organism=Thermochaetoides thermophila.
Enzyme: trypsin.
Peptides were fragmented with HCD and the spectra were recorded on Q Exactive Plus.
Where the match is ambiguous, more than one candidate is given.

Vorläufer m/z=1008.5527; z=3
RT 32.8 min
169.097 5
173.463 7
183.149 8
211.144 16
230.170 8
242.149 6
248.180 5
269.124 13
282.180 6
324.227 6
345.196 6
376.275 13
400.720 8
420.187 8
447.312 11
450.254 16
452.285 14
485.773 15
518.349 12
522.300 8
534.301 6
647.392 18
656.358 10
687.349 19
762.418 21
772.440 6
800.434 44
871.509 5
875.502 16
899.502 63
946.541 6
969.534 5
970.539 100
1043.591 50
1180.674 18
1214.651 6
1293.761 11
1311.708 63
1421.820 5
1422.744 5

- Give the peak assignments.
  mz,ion
169.097,int. AP
183.149,int. PL-CO
211.144,int. PL
230.170,whole tag
242.149,int. IQ
269.124,int. PGN
282.180,int. APL
324.227,int. PLI
345.196,b1
376.275,y1
420.187,int. QYQ
447.312,y2
452.285,int. PLIQ
518.349,y3
522.300,y8++
647.392,y4
656.358,y11++
687.349,b4
762.418,y5
772.440,a5
800.434,b5
871.509,a6
875.502,y6
899.502,b6
946.541,y7
970.539,b7
1043.591,y8
1180.674,b9
1214.651,y10
1293.761,b10
1311.708,y11
1421.820,b11
1422.744,y12-NH3

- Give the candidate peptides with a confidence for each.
  (tmt)-N(deam)DNLLVAPLIQYQPGNPALDEAAK(tmt) (prob. 0.90); else (tmt)-NDN(deam)LLVAPLIQYQPGNPALDEAAK(tmt) (prob. 0.10)
The site of the modification is ambiguous.